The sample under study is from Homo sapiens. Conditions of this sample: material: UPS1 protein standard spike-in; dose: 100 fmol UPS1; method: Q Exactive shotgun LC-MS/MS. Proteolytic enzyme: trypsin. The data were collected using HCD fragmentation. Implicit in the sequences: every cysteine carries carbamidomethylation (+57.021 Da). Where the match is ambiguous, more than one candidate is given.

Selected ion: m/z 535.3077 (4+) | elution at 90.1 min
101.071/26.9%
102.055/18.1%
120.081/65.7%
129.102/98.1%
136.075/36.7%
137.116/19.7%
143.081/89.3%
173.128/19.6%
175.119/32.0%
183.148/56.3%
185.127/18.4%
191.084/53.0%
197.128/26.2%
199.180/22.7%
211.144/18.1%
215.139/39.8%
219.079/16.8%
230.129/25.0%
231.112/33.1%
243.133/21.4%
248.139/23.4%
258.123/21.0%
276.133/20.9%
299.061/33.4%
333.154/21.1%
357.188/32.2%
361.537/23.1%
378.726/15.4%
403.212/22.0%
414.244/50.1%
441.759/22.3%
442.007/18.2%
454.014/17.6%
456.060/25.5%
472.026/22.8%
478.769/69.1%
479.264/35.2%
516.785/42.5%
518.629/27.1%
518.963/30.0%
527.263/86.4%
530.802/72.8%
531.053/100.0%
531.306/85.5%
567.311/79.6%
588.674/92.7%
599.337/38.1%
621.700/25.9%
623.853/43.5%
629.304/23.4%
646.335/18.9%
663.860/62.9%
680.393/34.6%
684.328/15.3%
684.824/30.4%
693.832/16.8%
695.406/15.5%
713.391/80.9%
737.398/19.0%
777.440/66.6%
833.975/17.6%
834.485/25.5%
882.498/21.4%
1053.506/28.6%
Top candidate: QFVPIKVEQIEAGTPGRLR - high, 99%
Modified residues: none; Precursor mass error: +0.4 ppm; Intensity explained: 48%; Bonds covered: 11 of 18; From protein: Thioredoxin reductase 1, cytoplasmic (TXNRD1, Q16881); Residues: 400-418; Organism: Homo sapiens; Order taken from the database: Q1-F2, Q9-I10, G13-L18
Ions assigned: 101.071 (a1+) | 102.055 (imm(E)) | 120.081 (imm(F)) | 175.119 (y1+) | 248.139 (a2+) | 258.123 (b2-H2O+) | 276.133 (b2+) | 357.188 (b3-H2O+) | 378.726 (y7++) | 414.244 (y8++) | 441.759 (y16++++) | 442.007 (y16++++ iso1) | 478.769 (y9++) | 518.629 (y14+++) | 518.963 (y14+++ iso1) | 530.802 (precursor-H2O++++) | 531.053 (precursor-NH3++++) | 531.306 (precursor-NH3++++ iso1) | 588.674 (y16+++) | 599.337 (y11++) | 621.700 (y17+++) | 663.860 (y12++) | 695.406 (internal-PIKVEQ) | 713.391 (y13++) | 777.440 (y14++) | 833.975 (y15++) | 882.498 (y16++)